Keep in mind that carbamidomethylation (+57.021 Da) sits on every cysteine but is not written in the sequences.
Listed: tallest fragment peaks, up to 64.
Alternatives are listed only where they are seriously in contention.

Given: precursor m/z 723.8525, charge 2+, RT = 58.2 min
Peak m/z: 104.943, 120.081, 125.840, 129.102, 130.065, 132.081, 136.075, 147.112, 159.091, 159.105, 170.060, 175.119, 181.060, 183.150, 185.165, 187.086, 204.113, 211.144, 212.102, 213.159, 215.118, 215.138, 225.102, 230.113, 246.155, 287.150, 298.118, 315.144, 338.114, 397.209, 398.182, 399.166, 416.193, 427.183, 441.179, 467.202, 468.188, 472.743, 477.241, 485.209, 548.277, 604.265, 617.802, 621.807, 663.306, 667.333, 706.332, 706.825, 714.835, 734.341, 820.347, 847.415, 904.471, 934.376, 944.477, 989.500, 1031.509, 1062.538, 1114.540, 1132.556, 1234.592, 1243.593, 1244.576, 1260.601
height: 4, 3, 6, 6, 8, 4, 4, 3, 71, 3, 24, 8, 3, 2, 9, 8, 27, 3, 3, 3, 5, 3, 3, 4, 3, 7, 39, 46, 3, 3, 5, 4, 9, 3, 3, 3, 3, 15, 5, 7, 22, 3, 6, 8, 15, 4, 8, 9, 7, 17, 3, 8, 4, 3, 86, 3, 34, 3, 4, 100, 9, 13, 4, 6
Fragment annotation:
* 175.119 = y1
* 477.241 = y4
* 548.277 = y5
* 663.306 = y6
* 734.341 = y7
* 944.477 = y9
* 472.743 = y9²⁺
* 1031.509 = y10
* 1132.556 = y11
* 315.144 = b2
* 416.193 = b3
* 1114.540 = y11-H2O
* 1243.593 = y12-NH3
* 621.807 = y12-H2O²⁺
* 298.118 = b2-NH3
* 398.182 = b3-H2O
* 399.166 = b3-NH3
* 485.209 = b4-H2O
* 287.150 = a2
* 183.150 = internal PL-CO
* 211.144 = internal PL
* 212.102 = internal QT-H2O
* 230.113 = internal QT
* 397.209 = internal PLAD
* 159.091 = imm. W
Putative peptide: WQTSPLADATNSR
Reliability: secure
Also possible: none
Mass error: +0.4 ppm; Backbone bonds with an ion: 8 of 12; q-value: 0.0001; Protein's organism: Marchantia polymorpha

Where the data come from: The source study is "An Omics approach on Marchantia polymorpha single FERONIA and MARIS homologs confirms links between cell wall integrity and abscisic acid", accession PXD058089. Sample: Marchantia polymorpha. Sample conditions: run type: fraction series; material: thallus with rhizoids; pooled conditions: Tak-1, Tak-2, Mpfer-1, Mpmri-1; extract: strong cation exchange fractionation; fraction: SCX fraction 6. Proteolysis: trypsin. Which instrument and fragmentation? Q Exactive Plus and HCD.